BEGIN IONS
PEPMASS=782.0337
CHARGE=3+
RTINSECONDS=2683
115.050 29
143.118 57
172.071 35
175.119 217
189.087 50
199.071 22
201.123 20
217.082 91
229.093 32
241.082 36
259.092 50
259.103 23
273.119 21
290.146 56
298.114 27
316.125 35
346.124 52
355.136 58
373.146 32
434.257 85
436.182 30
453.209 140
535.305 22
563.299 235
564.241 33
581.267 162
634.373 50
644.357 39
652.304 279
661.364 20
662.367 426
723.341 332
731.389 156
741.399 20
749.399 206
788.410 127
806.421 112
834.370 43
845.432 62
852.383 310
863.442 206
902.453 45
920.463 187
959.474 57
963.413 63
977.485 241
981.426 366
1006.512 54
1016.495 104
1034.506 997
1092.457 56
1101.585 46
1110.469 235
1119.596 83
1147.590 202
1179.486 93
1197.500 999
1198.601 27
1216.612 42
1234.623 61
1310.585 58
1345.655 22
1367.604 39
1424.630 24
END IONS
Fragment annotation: 175.119: y1 +R | 290.146: y2 +D | 453.209: y3 +Y | 581.267: y4 +Q | 652.304: y5 +A | 723.341: y6 +A | 852.383: y7 +E | 981.426: y8 +E | 1110.469: y9 +E | 1197.500: y10 +S | 1310.585: y11 +I | 1367.604: y12 +G | 1424.630: y13 +G | 434.257: b1 +(+304.21)-E | 563.299: b2 +E | 662.367: b3 +V | 749.399: b4 +S | 806.421: b5 +G | 863.442: b6 +G | 920.463: b7 +G | 977.485: b8 +G | 1034.506: b9 +G | 1147.590: b10 +I | 1234.623: b11 +S | 273.119: y2-NH3 | 436.182: y3-NH3 | 564.241: y4-NH3 | 834.370: y7-H2O | 963.413: y8-H2O | 1092.457: y9-H2O | 1179.486: y10-H2O | 644.357: b3-H2O | 731.389: b4-H2O | 788.410: b5-H2O | 845.432: b6-H2O | 902.453: b7-H2O | 959.474: b8-H2O | 1016.495: b9-H2O | 1216.612: b11-H2O | 1345.655: b12-H2O | 535.305: a2 | 634.373: a3 | 1006.512: a9 | 1119.596: a10 | 115.050: int(GG) | 172.071: int(GGG) | 189.087: int(SE-CO) | 199.071: int(SE-H2O) | 201.123: int(IS) | 217.082: int(SE) | 229.093: int(GGGG) | 241.082: int(EE-H2O) | 259.092: int(EE) | 259.103: int(SGGG) | 346.124: int(SEE)
Top hit: (+304.21)-EEVSGGGGGISEEEAAQYDR (0.99)
Molecular formula: C90[13C]7H151N25[15N]2O40 | Calculated monoisotopic mass: 2343.0787 Da | Precursor mass error: +0.2 ppm | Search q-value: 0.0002 | Measured neutral mass: 2343.079 Da | Order not shown by the fragments: none

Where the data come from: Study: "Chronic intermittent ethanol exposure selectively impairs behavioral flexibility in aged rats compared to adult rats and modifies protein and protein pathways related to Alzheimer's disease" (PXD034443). The sample was prepared from Rattus norvegicus. The sample: material: hippocampus; time: young adult (8 weeks old at start); tmt mix: ethanol gavage and water gavage rats; fraction: 21. The protease here was trypsin. Run on Q Exactive HF.